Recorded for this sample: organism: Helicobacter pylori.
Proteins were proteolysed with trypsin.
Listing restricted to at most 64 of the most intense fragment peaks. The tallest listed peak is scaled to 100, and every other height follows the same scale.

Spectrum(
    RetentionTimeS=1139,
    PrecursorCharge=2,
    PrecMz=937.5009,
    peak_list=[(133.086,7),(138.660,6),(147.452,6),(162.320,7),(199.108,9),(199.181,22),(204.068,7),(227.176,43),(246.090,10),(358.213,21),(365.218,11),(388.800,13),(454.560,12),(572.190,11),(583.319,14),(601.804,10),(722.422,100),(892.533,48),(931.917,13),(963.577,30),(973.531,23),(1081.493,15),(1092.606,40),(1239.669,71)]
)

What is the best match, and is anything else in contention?
ILMNYFEAGLPFLAFK
Confidence: 99%
Lower-ranked matches: none close

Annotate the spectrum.
199.181: a2 | 227.176: b2 | 246.090: int MN | 358.213: b3 | 365.218: y3 | 722.422: y6 | 892.533: y8 | 963.577: y9 | 1092.606: y10 | 1239.669: y11

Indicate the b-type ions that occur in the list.
b2 and b3.

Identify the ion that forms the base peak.
At m/z 722.422 the ion is y6, which denotes the last 6 residues (PFLAFK), charge 1+.

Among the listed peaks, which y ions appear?
y3, y6, y8, y9, y10 and y11.

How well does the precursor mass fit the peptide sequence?
Taking 937.4997 as the calculated m/z, the error equals +1.3 ppm.